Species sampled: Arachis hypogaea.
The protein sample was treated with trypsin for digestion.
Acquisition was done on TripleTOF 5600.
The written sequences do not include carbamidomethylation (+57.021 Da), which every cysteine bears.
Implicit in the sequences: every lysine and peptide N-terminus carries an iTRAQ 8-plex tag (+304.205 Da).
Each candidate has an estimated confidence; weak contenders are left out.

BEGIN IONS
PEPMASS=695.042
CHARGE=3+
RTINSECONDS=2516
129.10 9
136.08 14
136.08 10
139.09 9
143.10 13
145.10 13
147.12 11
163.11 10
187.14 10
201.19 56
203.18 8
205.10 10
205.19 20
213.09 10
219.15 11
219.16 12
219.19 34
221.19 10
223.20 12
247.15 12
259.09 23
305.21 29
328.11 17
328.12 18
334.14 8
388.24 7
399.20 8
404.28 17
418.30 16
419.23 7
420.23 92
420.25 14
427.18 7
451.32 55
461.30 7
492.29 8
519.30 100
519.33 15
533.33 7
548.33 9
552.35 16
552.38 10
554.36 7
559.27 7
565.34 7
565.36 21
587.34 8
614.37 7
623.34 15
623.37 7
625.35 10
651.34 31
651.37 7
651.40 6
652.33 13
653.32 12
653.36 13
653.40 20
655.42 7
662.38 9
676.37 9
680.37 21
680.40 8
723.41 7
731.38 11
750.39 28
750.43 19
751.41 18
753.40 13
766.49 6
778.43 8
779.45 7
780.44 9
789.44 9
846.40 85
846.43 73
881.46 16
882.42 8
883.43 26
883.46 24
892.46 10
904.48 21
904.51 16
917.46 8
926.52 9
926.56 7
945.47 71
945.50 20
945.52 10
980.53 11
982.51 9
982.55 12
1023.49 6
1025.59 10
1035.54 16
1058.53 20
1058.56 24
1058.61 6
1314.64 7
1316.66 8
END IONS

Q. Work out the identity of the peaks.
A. int(PDD) at 328.11, b1 at 420.23, y1 at 451.32, b2 at 519.30, y2-NH3 at 548.33, y2 at 565.36, y3-H2O at 662.38, y3 at 680.37, b4 at 731.38, y4 at 779.45, b5 at 846.43, y5 at 926.52, b6 at 945.47, y6 at 1025.59, b7 at 1058.56

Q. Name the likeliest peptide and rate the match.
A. DVPDDVLVFVDNK (near certain)

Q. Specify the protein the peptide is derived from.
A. REF/SRPP-like protein (Ahy_B10g101548, A0A444WZR8), residues 72 to 84 (shared; other genes: 1).

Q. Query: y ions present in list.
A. y1, y2, y3, y4, y5 and y6.

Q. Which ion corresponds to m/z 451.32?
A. Assignment for m/z 451.32: y1, i.e. the last residue (K), charge 1+.